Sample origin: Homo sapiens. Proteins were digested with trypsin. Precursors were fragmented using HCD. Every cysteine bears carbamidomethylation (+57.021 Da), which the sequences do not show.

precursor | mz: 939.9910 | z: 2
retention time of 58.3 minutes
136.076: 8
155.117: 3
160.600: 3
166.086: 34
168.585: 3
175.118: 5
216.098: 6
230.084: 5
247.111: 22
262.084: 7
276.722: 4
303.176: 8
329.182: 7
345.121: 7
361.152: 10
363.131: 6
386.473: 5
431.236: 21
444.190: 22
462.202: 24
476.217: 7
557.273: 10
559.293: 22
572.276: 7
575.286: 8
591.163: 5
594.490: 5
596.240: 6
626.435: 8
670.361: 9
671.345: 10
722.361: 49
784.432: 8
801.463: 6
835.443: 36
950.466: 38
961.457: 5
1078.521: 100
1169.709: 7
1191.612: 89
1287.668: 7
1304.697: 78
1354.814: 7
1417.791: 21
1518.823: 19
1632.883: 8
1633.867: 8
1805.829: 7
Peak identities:
175.118,y1
303.176,y2
431.236,y3
559.293,y4
722.361,y5
835.443,y6
950.466,y7
1078.521,y8
1191.612,y9
1304.697,y10
1417.791,y11
1518.823,y12
1632.883,y13
247.111,b2
361.152,b3
462.202,b4
575.286,b5
801.463,b7
1287.668,y10-NH3
444.190,b4-H2O
557.273,b5-H2O
670.361,b6-H2O
671.345,b6-NH3
784.432,b7-NH3
216.098,internal NT
262.084,internal M[Oxidation]N
329.182,internal NTL
345.121,internal M[Oxidation]NT-H2O
363.131,internal M[Oxidation]NT
476.217,internal M[Oxidation]NTL
136.076,Imm-Y
Ranked matches:
- VM[Oxidation]NTLLIQDIYQQQR: 0.99
Modified residues: oxidation on M2; Elemental formula: C81H135N23O26S; Precursor error: +0.3 ppm; Explained intensity: 85%; Bond coverage: 13 of 14; Neutral mass: 1877.967 Da; Order not fixed by the main ion series: V1-M2